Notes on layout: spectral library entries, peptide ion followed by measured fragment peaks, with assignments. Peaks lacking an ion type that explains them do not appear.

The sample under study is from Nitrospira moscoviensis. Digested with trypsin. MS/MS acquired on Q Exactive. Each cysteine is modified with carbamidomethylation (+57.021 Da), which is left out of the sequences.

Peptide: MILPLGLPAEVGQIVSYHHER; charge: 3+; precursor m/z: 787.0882
    175.119(23) <y1+>
    217.136(100) <a2+>
    245.130(62) <b2+>
    268.164(66) <int(PLG)>
    298.139(21) <int(PAE)>
    358.212(9) <b3+>
    381.248(24) <int(LPLG)>
    397.210(12) <int(PAEV)>
    411.221(10) <int(LPAE)>
    441.219(14) <y3+>
    578.277(11) <y4+>
    811.406(27) <y14++>
    828.374(28) <y6+>
    927.443(24) <y7+>
    1040.527(16) <y8+>
    1225.605(25) <y10+>
    1324.669(13) <y11+>
    1621.815(41) <y14+>
Assignment confidence: very high